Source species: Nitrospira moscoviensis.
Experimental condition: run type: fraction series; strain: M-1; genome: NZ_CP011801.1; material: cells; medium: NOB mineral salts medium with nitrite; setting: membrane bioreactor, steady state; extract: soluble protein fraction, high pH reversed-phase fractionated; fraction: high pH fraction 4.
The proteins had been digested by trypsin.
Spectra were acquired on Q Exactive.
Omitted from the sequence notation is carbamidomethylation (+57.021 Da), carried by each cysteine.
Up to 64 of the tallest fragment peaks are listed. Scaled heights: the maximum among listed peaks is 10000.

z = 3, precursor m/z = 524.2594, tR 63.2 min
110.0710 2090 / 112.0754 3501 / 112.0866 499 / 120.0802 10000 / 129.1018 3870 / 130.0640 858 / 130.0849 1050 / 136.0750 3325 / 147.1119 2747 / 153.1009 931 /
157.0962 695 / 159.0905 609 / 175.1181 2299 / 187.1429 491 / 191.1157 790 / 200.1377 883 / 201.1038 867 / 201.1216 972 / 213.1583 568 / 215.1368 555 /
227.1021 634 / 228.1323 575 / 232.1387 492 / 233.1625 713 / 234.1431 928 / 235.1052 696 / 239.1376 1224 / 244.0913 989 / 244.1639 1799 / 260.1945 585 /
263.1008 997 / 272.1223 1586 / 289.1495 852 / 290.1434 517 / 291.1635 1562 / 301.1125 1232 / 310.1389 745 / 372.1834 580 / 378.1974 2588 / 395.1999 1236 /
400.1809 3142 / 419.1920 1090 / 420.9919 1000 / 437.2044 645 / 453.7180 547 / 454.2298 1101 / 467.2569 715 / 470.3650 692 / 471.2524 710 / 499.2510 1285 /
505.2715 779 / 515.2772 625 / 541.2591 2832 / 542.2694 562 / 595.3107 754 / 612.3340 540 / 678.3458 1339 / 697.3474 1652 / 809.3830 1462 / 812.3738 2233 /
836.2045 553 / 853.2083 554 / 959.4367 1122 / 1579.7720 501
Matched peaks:
120.0802	immonium F
129.1018	a2+
136.0750	immonium Y
400.1809	b4+
541.2591	y5+
147.1119	y1+
378.1974	y4+
812.3738	y7+
697.3474	y6+
272.1223	b3+
291.1635	y3+
499.2510	b5+
301.1125	internal-GDQ
959.4367	y8+
419.1920	internal-FDK[Formyl]
130.0849	y1-NH3+
263.1008	internal-FD
244.0913	internal-DQ
234.1431	y2+
200.1377	internal-QV-CO
595.3107	b6-NH3+
471.2524	a5+
235.1052	internal-FD-CO
157.0962	b2+
372.1834	a4+
228.1323	internal-QV
213.1583	internal-VL
612.3340	b6+
Best hit: VGDQVLFDK[Formyl]YSGSK, 0.90
Modifications: formylation on K9 | Theoretical neutral mass: 1569.7675 Da | Error: -7.1 ppm | Explained intensity: 59% | Bond coverage: 12 of 13 | Species: Nitrospira moscoviensis | Neutral mass: 1569.756 Da